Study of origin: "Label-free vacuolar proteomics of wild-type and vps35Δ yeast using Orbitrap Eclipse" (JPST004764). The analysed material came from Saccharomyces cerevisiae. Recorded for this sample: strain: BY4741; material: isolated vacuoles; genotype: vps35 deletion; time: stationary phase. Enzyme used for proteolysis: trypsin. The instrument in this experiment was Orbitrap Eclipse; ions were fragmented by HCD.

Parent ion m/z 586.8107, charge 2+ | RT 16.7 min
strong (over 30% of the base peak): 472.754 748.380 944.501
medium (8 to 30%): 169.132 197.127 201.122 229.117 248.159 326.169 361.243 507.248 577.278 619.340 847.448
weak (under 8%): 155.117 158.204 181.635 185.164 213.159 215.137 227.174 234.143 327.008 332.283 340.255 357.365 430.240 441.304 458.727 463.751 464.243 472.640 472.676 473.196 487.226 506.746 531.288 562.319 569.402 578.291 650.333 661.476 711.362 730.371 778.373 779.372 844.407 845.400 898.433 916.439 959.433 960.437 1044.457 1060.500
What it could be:
1. VEPVEGSLQSK [99%]
Modifications: none
Calculated mass: 1171.6085 Da
Precursor error: -1.4 ppm
Protein: Cruciform DNA-recognizing protein 1 (CRP1, P38845)
Position in protein: 326-336
Order not fixed by the main ion series: V1-E2, S7-Q9, S10-K11
Peak assignments:
mz,ion
234.143,y2
562.319,y5
619.340,y6
748.380,y7
847.448,y8
944.501,y9
472.754,y9++
229.117,b2
326.169,b3
730.371,y7-H2O
463.751,y9-H2O++
464.243,y9-NH3++
201.122,a2
578.291,prec-NH3++
169.132,int(PV-CO)
197.127,int(PV)